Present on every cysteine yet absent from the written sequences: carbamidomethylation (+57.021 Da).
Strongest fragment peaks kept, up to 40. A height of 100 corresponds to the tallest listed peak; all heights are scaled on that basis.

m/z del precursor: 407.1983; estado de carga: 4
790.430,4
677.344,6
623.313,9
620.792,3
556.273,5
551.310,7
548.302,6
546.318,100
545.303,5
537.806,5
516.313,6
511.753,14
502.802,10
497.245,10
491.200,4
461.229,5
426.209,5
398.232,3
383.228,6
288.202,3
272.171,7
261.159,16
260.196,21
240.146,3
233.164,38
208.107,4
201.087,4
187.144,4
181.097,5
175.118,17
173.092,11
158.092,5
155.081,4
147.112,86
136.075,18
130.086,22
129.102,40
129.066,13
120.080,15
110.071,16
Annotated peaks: 175.12 (y1 +R) | 272.17 (y2 +P) | 461.23 (y7++) | 511.75 (y8++ +T) | 491.20 (b4) | 158.09 (y1-NH3) | 110.07 (immonium H) | 136.08 (immonium Y)
Top hit: THHDITSRDQYPR (high, 90%)
Precursor mass error: -4.0 ppm | Intensity explained: 15% | Order taken from the database: T1-D4, S7-Y11

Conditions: Sample details: organism: Brassica napus; material: rapeseed protein isolate; extract: alkaline extraction, acid precipitation, soluble at pH 7.2, ultrafiltration 3 kDa. Protein digestion was performed with trypsin. Spectra from Orbitrap Exploris 480, fragmentation method HCD.